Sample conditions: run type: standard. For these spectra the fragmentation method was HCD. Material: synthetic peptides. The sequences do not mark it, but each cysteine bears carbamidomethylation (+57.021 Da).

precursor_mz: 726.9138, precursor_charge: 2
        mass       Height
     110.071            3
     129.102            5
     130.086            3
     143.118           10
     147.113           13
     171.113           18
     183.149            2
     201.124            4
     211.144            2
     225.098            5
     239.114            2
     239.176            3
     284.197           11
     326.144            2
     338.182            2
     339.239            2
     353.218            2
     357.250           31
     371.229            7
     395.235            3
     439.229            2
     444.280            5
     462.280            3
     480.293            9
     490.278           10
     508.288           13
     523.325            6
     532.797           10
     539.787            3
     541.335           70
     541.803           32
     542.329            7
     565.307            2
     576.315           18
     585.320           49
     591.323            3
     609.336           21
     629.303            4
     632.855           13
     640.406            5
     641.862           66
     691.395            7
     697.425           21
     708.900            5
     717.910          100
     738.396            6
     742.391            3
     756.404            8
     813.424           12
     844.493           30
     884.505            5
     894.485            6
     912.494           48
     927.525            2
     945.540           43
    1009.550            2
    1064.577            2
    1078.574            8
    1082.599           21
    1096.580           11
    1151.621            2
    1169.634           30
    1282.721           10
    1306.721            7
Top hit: AVISHTFGVPSPLK
Posterior probability: 99%
Modifications: none; Precursor mass error: -0.4 ppm; Matched intensity: 96%; Backbone bonds with an ion: 12 of 13; Observed mass: 1451.813 Da; Residues the ladder does not order: P12-L13
Labelled peaks: 717.91 [precursor-18^2] | 541.34 [y5] | 641.86 [y12^2] | 585.32 [y11^2] | 912.49 [b9] | 945.54 [y9] | 541.80 [y10^2] | 357.25 [y3] | 1169.63 [y11] | 844.49 [y8] | 609.34 [b6] | 697.43 [y7] | 1082.60 [y10] | 171.11 [b2] | 576.32 [y11-18^2] | 632.86 [y12-18^2] | 508.29 [b5] | 147.11 [y1] | 813.42 [b8] | 284.20 [b3] | 1096.58 [b11] | 532.80 [y10-18^2] | 490.28 [b5-18] | 143.12 [a2] | 1282.72 [y12] | 480.29 [a5] | 756.40 [b7] | 1078.57 [b11-18] | 371.23 [b4] | 691.40 [y13^2] | 1306.72 [b13] | 738.40 [b7-18] | 894.49 [b9-18] | 523.33 [y5-18] | 884.51 [a9] | 225.10 [SH internal] | 444.28 [y4] | 129.10 [y1-18] | 640.41 [y6] | 201.12 [IS internal] | 110.07 [imm H] | 130.09 [y1-17] | 591.32 [b6-18] | 539.79 [b11-18^2] | 211.14 [PL internal] | 1151.62 [y11-18] | 183.15 [PL-28 internal] | 338.18 [ISH internal] | 339.24 [y3-18] | 927.53 [y9-18] | 326.14 [SHT internal] | 439.23 [ISHT internal] | 353.22 [b4-18] | 1009.55 [b10] | 239.11 [HT internal]